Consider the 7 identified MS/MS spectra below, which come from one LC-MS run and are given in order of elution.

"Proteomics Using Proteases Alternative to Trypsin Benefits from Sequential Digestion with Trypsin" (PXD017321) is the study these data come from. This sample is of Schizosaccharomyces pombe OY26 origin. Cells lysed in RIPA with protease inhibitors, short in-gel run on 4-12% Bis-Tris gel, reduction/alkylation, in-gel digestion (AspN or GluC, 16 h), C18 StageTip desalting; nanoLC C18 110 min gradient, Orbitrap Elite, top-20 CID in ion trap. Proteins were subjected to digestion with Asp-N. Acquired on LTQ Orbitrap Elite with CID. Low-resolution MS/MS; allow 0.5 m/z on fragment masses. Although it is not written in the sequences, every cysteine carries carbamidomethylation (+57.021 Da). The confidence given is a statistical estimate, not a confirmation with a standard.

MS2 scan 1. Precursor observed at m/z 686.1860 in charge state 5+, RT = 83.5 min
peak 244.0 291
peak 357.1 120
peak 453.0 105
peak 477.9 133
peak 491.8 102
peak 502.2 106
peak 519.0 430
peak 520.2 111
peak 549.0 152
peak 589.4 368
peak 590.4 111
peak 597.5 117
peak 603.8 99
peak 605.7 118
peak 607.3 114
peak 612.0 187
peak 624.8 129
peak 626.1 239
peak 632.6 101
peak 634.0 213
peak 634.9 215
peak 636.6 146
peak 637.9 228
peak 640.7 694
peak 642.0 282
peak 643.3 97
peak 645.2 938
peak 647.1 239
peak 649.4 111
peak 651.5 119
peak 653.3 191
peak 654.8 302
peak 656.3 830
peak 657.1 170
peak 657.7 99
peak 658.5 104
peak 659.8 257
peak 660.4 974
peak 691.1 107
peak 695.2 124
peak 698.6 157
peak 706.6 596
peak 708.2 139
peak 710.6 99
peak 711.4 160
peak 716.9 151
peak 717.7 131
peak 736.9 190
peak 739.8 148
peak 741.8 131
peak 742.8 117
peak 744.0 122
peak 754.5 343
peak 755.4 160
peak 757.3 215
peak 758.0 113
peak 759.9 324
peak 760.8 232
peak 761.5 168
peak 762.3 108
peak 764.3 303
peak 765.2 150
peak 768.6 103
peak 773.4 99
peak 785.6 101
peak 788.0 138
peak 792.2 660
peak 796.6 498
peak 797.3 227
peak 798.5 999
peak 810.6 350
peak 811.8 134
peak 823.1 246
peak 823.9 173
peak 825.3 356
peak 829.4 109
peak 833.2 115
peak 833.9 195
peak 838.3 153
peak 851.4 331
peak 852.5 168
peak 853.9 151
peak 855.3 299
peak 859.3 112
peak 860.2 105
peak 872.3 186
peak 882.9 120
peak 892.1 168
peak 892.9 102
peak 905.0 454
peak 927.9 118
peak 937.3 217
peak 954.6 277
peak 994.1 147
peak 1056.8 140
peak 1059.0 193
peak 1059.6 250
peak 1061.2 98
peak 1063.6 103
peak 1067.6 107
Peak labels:
502.2  y4
589.4  y5 +S
851.4  y7 +YV
519.0  y9 2+ +GK
754.5  y13 2+
1059.0  y18 2+
706.6  y18 3+
244.0  b2 +DQ
357.1  b3 +I
656.3  b12 2+
810.6  b15 2+ +PIV
892.1  b16 2+ +Y
640.7  b17 3+ or y11 2+
590.4  y5 13C
852.5  y7 13C
Potential peptides:
  DQIVKRELATGVPIVYHLDKDGKYVSKELI: 0.99
Backbone bonds with an ion: 10 of 29
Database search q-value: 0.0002
From protein: Phosphoglycerate mutase (gpm1, P36623)
Protein's organism: Schizosaccharomyces pombe
Observed mass: 3425.894 Da

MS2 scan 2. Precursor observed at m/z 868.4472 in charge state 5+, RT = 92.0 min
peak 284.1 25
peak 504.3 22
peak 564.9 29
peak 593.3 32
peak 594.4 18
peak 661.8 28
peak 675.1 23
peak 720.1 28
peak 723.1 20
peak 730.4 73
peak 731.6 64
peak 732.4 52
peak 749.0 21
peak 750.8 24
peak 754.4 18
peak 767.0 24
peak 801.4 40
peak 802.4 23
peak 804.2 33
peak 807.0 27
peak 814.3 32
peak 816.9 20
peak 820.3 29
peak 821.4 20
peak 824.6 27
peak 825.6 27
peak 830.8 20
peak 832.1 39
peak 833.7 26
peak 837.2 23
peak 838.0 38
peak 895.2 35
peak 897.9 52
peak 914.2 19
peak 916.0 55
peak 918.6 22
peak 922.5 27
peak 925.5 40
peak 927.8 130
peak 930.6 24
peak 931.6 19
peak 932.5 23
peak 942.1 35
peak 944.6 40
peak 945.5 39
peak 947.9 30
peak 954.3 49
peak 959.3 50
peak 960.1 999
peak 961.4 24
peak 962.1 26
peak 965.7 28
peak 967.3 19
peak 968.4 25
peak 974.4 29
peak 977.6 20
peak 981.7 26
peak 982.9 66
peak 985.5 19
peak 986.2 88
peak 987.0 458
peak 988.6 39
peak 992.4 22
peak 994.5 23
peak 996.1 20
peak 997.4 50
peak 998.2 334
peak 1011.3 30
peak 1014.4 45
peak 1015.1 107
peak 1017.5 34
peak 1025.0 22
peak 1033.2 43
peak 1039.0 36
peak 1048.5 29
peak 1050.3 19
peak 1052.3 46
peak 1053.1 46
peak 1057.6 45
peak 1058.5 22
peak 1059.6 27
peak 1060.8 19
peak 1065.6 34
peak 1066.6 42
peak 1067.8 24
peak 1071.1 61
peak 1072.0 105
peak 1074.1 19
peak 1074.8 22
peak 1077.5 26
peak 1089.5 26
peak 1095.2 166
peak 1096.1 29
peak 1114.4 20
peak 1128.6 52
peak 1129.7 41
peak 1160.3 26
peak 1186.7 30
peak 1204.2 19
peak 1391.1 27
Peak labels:
504.3  y5
730.4  y7 +PE
801.4  y8 +A
1059.6  y10 +EE
1072.0  y20 2+
284.1  b3 +DPA
944.6  b8
1057.6  b9 +L
1128.6  b10 +A
986.2  b18 2+
802.4  y8 13C
1058.5  b9 13C
1060.8  y10 13C
1129.7  b10 13C
Potential peptides:
  DPAIYERVLAGYNPPPFAPKSGIKIQVNENEEAPETAANK: 0.90
Backbone bonds with an ion: 10 of 39
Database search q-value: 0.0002
From protein: Ubiquitin-activating enzyme E1 1 (ptr3, O94609)
Protein's organism: Schizosaccharomyces pombe
Observed mass: 4337.200 Da

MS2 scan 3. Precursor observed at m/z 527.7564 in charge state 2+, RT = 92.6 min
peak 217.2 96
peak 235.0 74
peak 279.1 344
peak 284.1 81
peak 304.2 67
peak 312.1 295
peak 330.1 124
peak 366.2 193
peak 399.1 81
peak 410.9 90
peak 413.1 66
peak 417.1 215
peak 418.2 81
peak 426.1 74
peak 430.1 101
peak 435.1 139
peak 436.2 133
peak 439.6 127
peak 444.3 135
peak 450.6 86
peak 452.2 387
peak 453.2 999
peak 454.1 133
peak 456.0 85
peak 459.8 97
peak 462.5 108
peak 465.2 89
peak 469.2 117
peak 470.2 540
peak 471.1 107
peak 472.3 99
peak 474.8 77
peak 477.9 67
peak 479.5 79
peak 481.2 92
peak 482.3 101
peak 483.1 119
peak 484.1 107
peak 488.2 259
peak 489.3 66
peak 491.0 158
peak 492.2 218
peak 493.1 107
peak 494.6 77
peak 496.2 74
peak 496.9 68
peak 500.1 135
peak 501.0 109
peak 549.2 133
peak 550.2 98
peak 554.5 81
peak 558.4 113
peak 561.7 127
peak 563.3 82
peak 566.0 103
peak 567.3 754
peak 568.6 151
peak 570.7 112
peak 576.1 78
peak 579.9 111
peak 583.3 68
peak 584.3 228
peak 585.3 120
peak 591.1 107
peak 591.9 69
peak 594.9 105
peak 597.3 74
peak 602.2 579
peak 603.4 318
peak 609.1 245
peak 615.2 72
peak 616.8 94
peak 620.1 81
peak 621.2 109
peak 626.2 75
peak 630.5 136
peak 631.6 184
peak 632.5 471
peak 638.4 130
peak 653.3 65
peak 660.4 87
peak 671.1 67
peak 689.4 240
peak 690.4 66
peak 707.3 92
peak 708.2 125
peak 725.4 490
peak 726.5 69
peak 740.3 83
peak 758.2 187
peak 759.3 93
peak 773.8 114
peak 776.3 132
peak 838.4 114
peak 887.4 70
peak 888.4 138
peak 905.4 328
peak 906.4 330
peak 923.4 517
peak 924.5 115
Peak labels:
279.1  y2 +FI
366.2  y3 +S
453.2  y4 +S
567.3  y5 +N
638.4  y6 +A
725.4  y7 +S
838.4  y8 +I
330.1  b3 +DTI
417.1  b4 +S
488.2  b5 +A
602.2  b6 +N
776.3  b8 +SS
923.4  b9 +F
549.2  y5-H2O
621.2  y6-NH3
708.2  y7-NH3
312.1  b3-H2O
399.1  b4-H2O
470.2  b5-H2O
905.4  b9-H2O
906.4  b9-NH3
418.2  b4 13C
454.1  y4 13C
471.1  b5-H2O 13C
489.3  b5 13C
726.5  y7 13C
924.5  b9 13C
Potential peptides:
  DTISANSSFI: 0.99
Backbone bonds with an ion: 8 of 9
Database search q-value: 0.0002
From protein: Aminopeptidase 1 (ape1, Q9USX1)
Protein's organism: Schizosaccharomyces pombe
Observed mass: 1053.498 Da

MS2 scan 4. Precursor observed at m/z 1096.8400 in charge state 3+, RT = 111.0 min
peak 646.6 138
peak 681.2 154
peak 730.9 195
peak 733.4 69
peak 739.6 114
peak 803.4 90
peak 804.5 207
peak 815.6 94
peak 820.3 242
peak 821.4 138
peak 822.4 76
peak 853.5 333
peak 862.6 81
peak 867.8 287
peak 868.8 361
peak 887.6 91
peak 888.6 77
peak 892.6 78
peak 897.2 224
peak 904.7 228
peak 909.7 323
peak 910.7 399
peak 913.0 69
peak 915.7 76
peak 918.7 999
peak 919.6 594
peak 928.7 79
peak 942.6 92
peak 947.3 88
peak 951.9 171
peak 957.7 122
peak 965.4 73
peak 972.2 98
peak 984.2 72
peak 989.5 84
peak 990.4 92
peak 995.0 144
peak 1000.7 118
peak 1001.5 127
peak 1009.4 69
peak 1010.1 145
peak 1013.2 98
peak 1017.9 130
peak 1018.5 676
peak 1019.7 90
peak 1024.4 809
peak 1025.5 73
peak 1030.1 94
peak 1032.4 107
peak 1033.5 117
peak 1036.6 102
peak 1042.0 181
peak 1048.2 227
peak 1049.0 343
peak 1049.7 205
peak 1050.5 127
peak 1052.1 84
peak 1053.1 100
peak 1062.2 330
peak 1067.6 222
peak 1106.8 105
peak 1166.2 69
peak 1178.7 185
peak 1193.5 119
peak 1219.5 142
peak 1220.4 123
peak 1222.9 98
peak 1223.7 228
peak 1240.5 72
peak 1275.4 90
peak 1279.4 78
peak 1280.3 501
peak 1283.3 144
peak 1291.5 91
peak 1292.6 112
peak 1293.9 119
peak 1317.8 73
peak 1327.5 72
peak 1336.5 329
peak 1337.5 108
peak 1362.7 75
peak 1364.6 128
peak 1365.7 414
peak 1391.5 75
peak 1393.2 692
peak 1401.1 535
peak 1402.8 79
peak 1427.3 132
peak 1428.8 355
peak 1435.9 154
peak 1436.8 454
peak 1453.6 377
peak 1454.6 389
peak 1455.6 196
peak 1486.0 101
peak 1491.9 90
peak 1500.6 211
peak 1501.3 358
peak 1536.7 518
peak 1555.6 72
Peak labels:
1193.5  y11
1453.6  y13 +PY
820.3  b7
1178.7  b10 +PNF
646.6  b11 2+ +L
739.6  b13 2+ +SV
918.7  b16 2+ +EQT
1219.5  b21 2+
1283.3  b22 2+ +Q
1364.6  b23 2+ +Y
1435.9  b25 2+ +AA
1500.6  b26 2+ +E
1024.4  b27 3+ +A
821.4  b7 13C
1454.6  y13 13C
Potential peptides:
  DVFHAHIPNFLSVEQTPYDPEQYAAEAEA: 0.90
Backbone bonds with an ion: 12 of 28
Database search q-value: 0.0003
From protein: Uncharacterized protein C13E7.08c (SPBC13E7.08c, Q9P6R2)
Protein's organism: Schizosaccharomyces pombe
Observed mass: 3287.498 Da

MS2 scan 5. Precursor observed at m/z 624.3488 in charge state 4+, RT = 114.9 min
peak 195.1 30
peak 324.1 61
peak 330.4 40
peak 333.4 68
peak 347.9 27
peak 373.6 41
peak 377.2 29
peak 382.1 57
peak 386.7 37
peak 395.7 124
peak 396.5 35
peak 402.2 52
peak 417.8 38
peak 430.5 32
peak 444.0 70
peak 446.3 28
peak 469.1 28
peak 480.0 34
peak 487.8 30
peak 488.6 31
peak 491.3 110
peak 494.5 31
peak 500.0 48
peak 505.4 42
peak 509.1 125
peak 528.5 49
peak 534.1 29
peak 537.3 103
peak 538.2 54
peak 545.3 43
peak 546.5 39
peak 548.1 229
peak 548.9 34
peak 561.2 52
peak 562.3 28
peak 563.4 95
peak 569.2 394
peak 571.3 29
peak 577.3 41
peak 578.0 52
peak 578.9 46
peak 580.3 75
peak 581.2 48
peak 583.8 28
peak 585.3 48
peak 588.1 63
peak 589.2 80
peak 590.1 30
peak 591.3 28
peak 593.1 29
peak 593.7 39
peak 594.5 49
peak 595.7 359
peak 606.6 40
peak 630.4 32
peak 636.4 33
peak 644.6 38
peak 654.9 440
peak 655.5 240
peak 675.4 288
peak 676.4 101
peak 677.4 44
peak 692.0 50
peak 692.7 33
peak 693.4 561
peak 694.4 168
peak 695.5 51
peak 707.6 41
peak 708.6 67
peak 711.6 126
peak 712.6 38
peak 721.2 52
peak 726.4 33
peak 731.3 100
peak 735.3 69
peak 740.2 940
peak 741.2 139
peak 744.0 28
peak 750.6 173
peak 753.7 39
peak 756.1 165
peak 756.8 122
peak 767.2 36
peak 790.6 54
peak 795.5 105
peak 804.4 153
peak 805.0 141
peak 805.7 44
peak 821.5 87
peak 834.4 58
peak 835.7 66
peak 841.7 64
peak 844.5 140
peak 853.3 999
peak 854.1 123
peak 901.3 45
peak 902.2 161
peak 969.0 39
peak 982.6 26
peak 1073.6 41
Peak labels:
377.2  y3 +RMA
735.3  y6 +ETK
834.4  y7 +V
491.3  y8 2+ +F
548.1  y9 2+ +I
654.9  y11 2+ +TL
711.6  y12 2+ +L
740.2  y13 2+ +G
804.4  y14 2+ +E
853.3  y15 2+ +P
569.2  y15 3+
580.3  b5
693.4  b6 +L
395.7  b7 2+ +P
509.1  b9 2+ +PE
1073.6  b10 +G
537.3  b10 2+
795.5  y14-H2O 2+
675.4  b6-H2O
676.4  b6-H2O 13C
694.4  b6 13C
Potential peptides:
  DILHTLPPEGLTLIFVETKRMA: 0.99
Backbone bonds with an ion: 12 of 21
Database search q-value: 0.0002
From protein: ATP-dependent RNA helicase ded1 (ded1, O13370)
Protein's organism: Schizosaccharomyces pombe
Observed mass: 2493.366 Da

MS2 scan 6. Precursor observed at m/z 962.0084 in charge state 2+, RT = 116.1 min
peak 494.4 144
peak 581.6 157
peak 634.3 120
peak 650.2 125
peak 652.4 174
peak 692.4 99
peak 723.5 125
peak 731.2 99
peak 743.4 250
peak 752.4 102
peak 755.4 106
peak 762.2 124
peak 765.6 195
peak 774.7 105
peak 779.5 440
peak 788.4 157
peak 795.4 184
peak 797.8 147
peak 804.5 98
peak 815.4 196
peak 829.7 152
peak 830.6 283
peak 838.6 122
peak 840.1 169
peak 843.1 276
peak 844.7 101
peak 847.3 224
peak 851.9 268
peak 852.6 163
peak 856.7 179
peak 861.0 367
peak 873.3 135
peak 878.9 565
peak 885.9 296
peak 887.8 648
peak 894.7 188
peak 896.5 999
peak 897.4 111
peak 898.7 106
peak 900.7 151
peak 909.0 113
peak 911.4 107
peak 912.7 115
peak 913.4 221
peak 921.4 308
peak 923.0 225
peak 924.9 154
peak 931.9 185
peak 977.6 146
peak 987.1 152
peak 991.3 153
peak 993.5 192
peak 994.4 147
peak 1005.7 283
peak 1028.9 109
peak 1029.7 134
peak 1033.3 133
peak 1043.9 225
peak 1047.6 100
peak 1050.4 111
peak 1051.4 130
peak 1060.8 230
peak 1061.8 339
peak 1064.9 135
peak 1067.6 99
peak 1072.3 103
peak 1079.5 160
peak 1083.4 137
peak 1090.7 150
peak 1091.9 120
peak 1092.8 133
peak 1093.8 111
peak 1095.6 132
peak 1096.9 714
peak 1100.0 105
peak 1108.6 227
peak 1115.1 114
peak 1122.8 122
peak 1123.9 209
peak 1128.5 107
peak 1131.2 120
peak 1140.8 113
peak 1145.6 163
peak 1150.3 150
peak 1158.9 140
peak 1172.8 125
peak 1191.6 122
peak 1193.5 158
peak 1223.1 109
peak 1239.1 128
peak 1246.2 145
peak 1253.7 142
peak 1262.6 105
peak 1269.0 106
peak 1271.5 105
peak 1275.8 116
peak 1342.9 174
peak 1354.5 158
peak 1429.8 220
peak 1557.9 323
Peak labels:
494.4  y4
652.4  y6 +AS
765.6  y7 +L
1108.6  y10 +TLE
815.4  b9
1429.8  b15
1557.9  b16 +K
779.5  b16 2+
861.0  b17 2+ +Y
896.5  b18 2+ +A
1253.7  b13-H2O
Potential peptides:
  DAASTANAITLELASKYAL: 0.99
Backbone bonds with an ion: 7 of 18
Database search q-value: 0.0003
From protein: Non-selective voltage-gated ion channel (por1, Q9P544)
Protein's organism: Schizosaccharomyces pombe
Observed mass: 1922.002 Da

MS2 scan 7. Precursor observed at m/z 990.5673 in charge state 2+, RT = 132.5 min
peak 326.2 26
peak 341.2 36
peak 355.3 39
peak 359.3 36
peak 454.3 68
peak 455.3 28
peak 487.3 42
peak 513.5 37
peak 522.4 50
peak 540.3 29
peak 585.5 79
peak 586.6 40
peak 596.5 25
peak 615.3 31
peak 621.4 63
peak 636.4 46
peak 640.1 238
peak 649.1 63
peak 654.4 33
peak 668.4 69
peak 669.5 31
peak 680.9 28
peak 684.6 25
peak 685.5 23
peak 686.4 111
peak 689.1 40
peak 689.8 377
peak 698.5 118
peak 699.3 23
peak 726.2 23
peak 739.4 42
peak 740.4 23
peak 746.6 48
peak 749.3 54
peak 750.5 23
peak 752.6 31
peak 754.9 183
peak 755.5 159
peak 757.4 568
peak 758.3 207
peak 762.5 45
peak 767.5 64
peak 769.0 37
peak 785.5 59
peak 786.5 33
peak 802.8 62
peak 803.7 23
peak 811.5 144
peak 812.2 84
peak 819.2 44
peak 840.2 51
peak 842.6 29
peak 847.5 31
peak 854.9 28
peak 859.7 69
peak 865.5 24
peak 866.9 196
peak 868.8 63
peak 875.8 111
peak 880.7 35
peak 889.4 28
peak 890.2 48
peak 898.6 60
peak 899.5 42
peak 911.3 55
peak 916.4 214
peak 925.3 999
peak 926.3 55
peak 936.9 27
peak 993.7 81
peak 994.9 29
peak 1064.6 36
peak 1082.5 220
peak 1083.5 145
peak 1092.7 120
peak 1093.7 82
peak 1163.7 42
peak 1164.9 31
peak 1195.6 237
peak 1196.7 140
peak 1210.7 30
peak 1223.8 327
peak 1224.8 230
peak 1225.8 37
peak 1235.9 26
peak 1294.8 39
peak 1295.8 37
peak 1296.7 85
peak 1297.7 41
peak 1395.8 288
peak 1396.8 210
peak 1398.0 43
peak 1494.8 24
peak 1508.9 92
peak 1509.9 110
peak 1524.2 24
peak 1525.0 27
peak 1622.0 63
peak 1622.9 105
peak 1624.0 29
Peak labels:
359.3  y3 +QVL
585.5  y5 +LL
684.6  y6 +V
785.5  y7 +T
898.6  y8 +L
1223.8  y11 +PEV
1294.8  y12 +A
1622.9  y15 +EKA
812.2  y15 2+
487.3  b4
615.3  b5 +K
686.4  b6 +A
757.4  b7 +A
1082.5  b10 +PEV
1195.6  b11 +L
1296.7  b12 +T
1395.8  b13 +V
698.5  b13 2+
1508.9  b14 +L
754.9  b14 2+
1622.0  b15 +L
811.5  b15 2+
875.8  b16 2+ +Q
925.3  b17 2+ +V
454.3  y4-H2O
767.5  y7-H2O
880.7  y8-H2O
668.4  b6-H2O
739.4  b7-H2O
1064.6  b10-H2O
586.6  y5 13C
669.5  b6-H2O 13C
758.3  b7 13C
786.5  y7 13C
899.5  y8 13C
1083.5  b10 13C
1196.7  b11 13C
1224.8  y11 13C
1295.8  y12 13C
1297.7  b12 13C
1396.8  b13 13C
1624.0  y15 13C
Potential peptides:
  DEIEKAAPEVLTVLLQVL: 0.99
Backbone bonds with an ion: 13 of 17
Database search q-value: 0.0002
From protein: Heat shock protein 104 (hsp104, O94641)
Protein's organism: Schizosaccharomyces pombe
Observed mass: 1979.120 Da